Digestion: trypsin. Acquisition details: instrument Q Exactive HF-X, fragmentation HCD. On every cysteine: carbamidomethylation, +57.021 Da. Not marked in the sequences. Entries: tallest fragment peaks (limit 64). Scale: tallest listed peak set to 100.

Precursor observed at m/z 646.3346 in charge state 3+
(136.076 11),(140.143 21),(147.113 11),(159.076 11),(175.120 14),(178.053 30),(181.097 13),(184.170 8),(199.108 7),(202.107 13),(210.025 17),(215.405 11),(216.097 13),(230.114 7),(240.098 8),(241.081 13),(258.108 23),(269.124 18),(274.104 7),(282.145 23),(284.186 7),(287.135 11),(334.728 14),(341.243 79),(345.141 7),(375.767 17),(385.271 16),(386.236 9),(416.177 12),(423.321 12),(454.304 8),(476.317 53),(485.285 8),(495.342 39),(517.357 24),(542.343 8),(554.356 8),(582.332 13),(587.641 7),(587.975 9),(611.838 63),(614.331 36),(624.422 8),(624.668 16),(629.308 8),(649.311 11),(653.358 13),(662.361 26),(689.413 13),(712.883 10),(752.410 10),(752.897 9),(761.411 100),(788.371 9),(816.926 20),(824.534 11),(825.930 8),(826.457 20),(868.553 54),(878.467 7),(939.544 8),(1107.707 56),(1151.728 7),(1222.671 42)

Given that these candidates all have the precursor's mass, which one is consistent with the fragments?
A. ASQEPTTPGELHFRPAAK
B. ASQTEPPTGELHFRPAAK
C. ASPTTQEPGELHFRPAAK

The answer is A.

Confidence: very strong
Fragment annotation:
y_1: 147.11
b_2: 159.08
b_3-H2O: 269.12
b_3: 287.14
internal-SQE: 345.14
y_4: 386.24
b_4: 416.18
y_5: 542.34
y_11^2: 611.84
y_12-H2O^2: 653.36
y_12^2: 662.36
y_6: 689.41
y_13^2: 712.88
y_14-H2O^2: 752.41
y_14-NH3^2: 752.90
y_14^2: 761.41
y_15-H2O^2: 816.93
y_15^2: 825.93
y_7: 826.46
y_8: 939.54
y_11: 1222.67